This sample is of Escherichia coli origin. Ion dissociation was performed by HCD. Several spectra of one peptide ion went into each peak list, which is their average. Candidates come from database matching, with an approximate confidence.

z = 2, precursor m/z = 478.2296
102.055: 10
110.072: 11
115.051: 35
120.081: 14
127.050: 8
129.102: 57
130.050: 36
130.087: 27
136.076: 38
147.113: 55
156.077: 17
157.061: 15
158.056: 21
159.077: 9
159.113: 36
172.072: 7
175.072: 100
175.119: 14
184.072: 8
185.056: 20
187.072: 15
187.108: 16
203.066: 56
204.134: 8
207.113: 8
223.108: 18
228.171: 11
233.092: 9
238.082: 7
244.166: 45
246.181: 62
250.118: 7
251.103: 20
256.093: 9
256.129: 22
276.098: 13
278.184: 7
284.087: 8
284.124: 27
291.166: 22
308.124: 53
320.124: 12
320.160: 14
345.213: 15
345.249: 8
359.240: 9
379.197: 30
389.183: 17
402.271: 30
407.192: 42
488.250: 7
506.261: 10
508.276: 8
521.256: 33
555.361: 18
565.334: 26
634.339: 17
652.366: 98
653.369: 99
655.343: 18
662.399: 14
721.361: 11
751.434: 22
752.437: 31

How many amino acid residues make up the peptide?
Number of residues: 9.

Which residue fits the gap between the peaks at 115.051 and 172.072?
The gap amounts to 57.021; the matching residue is glycine (G) at residue mass 57.021.

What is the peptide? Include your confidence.
GGGEFYTPK
Chance of being right: 99%

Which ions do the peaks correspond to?
102.055 immonium E | 115.051 b2 | 120.081 immonium F | 129.102 y1-H2O | 130.087 y1-NH3 | 136.076 immonium Y | 147.113 y1 | 172.072 b3 | 244.166 y2 | 345.213 y3 | 508.276 y4 | 655.343 y5

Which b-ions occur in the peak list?
b2 and b3.

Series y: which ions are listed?
y1, y2, y3, y4 and y5.